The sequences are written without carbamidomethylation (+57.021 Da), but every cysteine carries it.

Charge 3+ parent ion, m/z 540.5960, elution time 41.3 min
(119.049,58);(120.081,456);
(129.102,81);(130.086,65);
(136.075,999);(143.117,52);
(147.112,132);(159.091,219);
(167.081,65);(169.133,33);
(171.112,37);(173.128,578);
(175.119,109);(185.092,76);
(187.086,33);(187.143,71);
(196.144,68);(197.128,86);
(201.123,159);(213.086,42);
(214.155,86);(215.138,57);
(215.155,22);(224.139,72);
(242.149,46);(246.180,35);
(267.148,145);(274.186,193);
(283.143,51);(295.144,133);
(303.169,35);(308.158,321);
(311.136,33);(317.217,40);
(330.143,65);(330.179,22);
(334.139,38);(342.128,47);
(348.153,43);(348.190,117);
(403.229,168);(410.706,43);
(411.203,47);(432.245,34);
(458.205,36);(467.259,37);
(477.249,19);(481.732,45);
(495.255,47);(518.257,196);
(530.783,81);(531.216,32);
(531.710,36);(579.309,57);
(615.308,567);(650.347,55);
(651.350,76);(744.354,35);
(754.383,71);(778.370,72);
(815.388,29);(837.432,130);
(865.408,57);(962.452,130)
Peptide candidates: {"SLFFYPSYPDEVR": "99%"}
Elemental formula: C78H106N16O22; Calculated mass: 1618.7668 Da; Matched intensity: 70%; Backbone bonds with an ion: 11 of 12; Source protein: Arylsulfatase A (ARSA, P15289); Residues: 372-384; Precursor neutral mass: 1618.766 Da; Residues the ladder does not order: S1-L2
Peaks accounted for: 120.081 -> Imm-F, 136.075 -> Imm-Y, 167.081 -> internal PS-H2O, 173.128 -> a2, 175.119 -> y1, 185.092 -> internal PS, 201.123 -> b2, 213.086 -> internal PD, 267.148 -> internal FF-CO, 274.186 -> y2, 283.143 -> internal FY-CO, 295.144 -> internal FF, 308.158 -> y5 2+, 311.136 -> internal FY, 330.143 -> internal YPS-H2O, 330.179 -> b3-H2O, 342.128 -> internal PDE, 348.153 -> internal YPS, 348.190 -> b3, 403.229 -> y3, 458.205 -> internal FFY, 477.249 -> b4-H2O, 481.732 -> y8 2+, 495.255 -> b4, 518.257 -> y4, 615.308 -> y5, 778.370 -> y6, 865.408 -> y7, 962.452 -> y8

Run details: Sampled organism(s): Homo sapiens. Experimental condition: material: urine; clinical group: healthy; extract: protein fraction (ultrafiltration retentate, digested); fraction: fraction 3-5; method: LC-MS/MS, Q Exactive. Tandem mass spectra were obtained by HCD.